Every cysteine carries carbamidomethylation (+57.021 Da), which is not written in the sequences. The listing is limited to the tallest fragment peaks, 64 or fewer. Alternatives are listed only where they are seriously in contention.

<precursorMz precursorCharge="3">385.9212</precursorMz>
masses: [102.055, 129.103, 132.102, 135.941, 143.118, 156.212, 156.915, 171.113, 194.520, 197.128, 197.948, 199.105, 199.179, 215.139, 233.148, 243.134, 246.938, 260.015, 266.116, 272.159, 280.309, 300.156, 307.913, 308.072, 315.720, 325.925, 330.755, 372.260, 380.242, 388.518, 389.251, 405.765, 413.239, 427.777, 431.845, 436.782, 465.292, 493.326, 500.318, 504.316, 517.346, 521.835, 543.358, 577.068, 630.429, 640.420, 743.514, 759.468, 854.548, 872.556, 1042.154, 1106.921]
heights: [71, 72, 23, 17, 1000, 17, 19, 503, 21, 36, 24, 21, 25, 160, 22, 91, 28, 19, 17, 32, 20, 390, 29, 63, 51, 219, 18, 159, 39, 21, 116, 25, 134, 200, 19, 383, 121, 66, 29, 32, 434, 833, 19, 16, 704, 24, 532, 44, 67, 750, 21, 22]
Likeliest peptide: IGIEIIKRTL [almost certain]
Modified residues: none
Elemental formula: C53H98N14O14
Explained intensity: 87%
Order not fixed by the main ion series: none
Marked peaks:
* 132.102 = y1
* 233.148 = y2
* 389.251 = y3
* 517.346 = y4
* 630.429 = y5
* 315.720 = y5^2
* 743.514 = y6
* 372.260 = y6^2
* 872.556 = y7
* 436.782 = y7^2
* 493.326 = y8^2
* 521.835 = y9^2
* 171.113 = b2
* 413.239 = b4
* 215.139 = y2-H2O
* 500.318 = y4-NH3
* 854.548 = y7-H2O
* 427.777 = y7-H2O^2
* 504.316 = b9-NH3^2
* 143.118 = a2
* 380.242 = precursor-NH3^3
* 243.134 = internal-IE
* 300.156 = internal-GIE
* 102.055 = immonium E

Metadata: The analysed material came from Homo sapiens. The spectra were recorded with HCD fragmentation.